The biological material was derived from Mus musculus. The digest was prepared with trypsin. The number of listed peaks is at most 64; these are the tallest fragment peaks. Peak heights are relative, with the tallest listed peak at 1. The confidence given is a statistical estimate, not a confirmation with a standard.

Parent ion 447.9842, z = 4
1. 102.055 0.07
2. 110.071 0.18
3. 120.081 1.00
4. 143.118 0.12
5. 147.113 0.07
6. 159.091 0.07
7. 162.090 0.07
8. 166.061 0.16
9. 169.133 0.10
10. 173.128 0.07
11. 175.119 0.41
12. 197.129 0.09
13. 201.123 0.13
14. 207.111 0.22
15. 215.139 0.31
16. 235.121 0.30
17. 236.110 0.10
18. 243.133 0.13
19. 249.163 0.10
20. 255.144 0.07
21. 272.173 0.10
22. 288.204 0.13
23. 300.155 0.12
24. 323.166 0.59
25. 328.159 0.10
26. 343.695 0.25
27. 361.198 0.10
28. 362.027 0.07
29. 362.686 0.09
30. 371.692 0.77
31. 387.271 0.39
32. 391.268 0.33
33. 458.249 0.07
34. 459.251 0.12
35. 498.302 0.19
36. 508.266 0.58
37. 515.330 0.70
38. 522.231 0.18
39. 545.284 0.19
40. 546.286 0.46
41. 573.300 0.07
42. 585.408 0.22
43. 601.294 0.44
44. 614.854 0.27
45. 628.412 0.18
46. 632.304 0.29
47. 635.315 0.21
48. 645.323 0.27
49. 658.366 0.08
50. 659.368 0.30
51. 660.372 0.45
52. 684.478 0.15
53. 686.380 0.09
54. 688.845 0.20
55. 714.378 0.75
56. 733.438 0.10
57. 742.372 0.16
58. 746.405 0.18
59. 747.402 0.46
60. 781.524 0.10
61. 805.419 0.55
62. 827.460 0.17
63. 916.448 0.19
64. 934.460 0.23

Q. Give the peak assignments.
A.
102.055	imm(E)
110.071	imm(H)
120.081	imm(F)
159.091	imm(W)
175.119	y1
215.139	a2
243.133	b2
300.155	b3
323.166	y4^2+
361.198	y2
371.692	y5^2+
458.249	b8-NH3^2+
508.266	y3
522.231	internal-SYRD
632.304	y9^2+
645.323	y4
688.845	y10^2+
742.372	y5

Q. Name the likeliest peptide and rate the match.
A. IEGLISYRDPHFWR
Conf.: very high
Probably mixed in: ISRDELLQVLR (3+, m/z 447.93): b2 201.123, y2 288.204, y3 387.271, y4 515.330, b5 601.294, y5 628.412, b6 714.378, b7 827.460